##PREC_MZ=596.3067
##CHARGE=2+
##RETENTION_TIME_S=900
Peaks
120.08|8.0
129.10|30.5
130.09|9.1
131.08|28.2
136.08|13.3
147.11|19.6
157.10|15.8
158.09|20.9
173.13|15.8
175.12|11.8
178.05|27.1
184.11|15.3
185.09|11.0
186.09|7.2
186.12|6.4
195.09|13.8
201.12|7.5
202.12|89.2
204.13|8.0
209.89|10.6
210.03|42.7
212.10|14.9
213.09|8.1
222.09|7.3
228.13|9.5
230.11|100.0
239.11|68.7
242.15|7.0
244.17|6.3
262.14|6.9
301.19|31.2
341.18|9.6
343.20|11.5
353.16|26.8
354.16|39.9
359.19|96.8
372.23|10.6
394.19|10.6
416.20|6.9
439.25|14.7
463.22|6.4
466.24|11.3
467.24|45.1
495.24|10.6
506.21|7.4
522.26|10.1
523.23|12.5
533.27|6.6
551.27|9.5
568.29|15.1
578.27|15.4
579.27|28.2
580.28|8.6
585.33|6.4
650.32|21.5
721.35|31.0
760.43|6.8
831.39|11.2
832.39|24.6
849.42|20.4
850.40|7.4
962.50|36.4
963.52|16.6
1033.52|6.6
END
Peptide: (cam)-TAIQAAGYPDK
Match confidence: 0.60
Close rivals: other (prob. 0.40)
Annotation:
147.11 → y1
262.14 → y2
359.19 → y3
522.26 → y4
650.32 → y6
721.35 → y7
849.42 → y8
962.50 → y9
230.11 → b2
343.20 → b3
129.10 → y1-H2O
130.09 → y1-NH3
341.18 → y3-H2O
832.39 → y8-NH3
416.20 → y8-H2O++
212.10 → b2-H2O
131.08 → a1
202.12 → a2
185.09 → int. PD-CO
213.09 → int. PD
242.15 → int. IQ
136.08 → imm. Y

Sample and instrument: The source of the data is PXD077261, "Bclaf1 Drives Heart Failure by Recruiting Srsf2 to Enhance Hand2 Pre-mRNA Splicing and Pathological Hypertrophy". The origin of the sample is Mus musculus. Proteins were subjected to digestion with trypsin. Mass spectrometer Q Exactive, fragmentation HCD.